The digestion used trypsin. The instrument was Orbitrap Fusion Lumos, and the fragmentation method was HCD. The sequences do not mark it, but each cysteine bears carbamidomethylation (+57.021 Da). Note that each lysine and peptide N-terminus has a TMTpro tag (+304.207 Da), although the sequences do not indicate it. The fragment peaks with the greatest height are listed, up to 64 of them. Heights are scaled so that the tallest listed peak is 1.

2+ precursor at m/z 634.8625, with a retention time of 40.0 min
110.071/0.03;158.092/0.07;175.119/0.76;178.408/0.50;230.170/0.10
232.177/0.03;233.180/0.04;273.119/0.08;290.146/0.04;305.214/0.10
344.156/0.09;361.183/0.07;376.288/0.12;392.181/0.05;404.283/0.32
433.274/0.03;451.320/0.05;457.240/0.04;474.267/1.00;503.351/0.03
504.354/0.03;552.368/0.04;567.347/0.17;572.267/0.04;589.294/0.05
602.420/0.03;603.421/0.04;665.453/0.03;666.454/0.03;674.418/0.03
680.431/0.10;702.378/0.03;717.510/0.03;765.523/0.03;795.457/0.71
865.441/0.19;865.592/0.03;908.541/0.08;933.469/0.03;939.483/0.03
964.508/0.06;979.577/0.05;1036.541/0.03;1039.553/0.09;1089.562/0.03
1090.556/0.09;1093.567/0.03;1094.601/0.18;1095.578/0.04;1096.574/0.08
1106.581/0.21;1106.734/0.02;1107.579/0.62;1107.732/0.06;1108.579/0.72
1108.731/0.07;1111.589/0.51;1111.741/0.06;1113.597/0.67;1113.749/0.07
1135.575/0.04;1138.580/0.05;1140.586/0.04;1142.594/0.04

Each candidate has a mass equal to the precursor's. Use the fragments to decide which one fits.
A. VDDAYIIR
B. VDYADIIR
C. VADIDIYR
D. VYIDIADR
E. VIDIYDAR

D
Counting the matched b and y ions gives 4 for A, 4 for B, 4 for C, 14 for D and 6 for E.

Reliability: 0.99
Peaks accounted for: 158.092 = y1-NH3, 175.119 = y1, 273.119 = y2-NH3, 290.146 = y2, 305.214 = cleaved tag, 344.156 = y3-NH3, 361.183 = y3, 376.288 = a1, 392.181 = int YID, 404.283 = b1, 457.240 = y4-NH3, 474.267 = y4, 567.347 = b2, 572.267 = y5-NH3, 589.294 = y5, 680.431 = b3, 702.378 = y6, 795.457 = b4, 865.441 = y7, 908.541 = b5, 979.577 = b6, 1094.601 = b7